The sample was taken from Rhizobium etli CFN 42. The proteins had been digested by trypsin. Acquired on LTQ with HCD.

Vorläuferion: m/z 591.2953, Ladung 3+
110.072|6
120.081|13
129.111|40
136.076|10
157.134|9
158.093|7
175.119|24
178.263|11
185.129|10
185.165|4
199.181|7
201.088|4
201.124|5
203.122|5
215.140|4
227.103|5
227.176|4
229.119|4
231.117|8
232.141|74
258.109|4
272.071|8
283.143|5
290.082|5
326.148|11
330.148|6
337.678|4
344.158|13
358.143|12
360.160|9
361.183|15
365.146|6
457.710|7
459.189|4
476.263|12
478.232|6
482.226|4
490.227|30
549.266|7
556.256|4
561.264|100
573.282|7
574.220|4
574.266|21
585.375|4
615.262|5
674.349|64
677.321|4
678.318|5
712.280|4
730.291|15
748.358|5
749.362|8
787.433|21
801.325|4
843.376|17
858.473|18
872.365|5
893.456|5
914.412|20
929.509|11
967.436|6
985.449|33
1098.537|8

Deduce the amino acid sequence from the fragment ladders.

Given a precursor m/z of 591.2953 and a charge of 3+, the neutral mass equals 1770.864 Da.

y fragments, read from the C-terminus, starting with one water and one proton (19.018):
y1 175.119: +156.101 = R
y2 232.141: +57.022 = G
y3 361.183: +129.042 = E
y4 490.227: +129.044 = E
y5 561.264: +71.037 = A
y6 674.349: +113.085 = L/I
y7 787.433: +113.084 = L/I
y8 858.473: +71.040 = A
y9 929.509: +71.036 = A
Interval from the last y ion to the full peptide (MH+): 842.36 = a stretch that the mass alone does not identify

b ions in order from the N-terminus, measured from a proton (1.007):
b ion 258.109: +257.102 = a mass that would fit A + W, or C(+57.02) + P, or E + Q
b ion 615.262: +357.153 = a stretch that the mass alone does not identify
b ion 730.291: +115.029 = D
b ion 843.376: +113.085 = L/I
b ion 914.412: +71.036 = A
b ion 985.449: +71.037 = A
b ion 1098.537: +113.088 = L/I

Combined: [gap 257.102][gap 357.153]DLAALLAEEGR. These steps give only the mass of each gap. Read L as L or I.

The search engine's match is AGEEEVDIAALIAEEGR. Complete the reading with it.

257.102: AGE, 257.101 by calculation
357.153: EEV, 357.154 by calculation
Its calculated mass is 1770.864 Da, and the precursor gives 1770.864.

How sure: 99%
What each peak is: 561.26 [y5], 232.14 [y2], 674.35 [y6], 985.45 [b10], 490.23 [y4], 175.12 [y1], 787.43 [y7], 914.41 [b9], 858.47 [y8], 843.38 [b8], 730.29 [b7], 361.18 [y3], 344.16 [y3-NH3], 929.51 [y9], 185.13 [int. IA], 157.13 [int. IA-CO], 1098.54 [b11], 158.09 [y1-NH3], 199.18 [int. LI-CO], 967.44 [b10-H2O], 201.12 [int. EV-CO], 615.26 [b6], 337.68 [y6^2+], 229.12 [int. EV], 258.11 [b3], 227.18 [int. LI], 201.09 [int. AE], 712.28 [b7-H2O]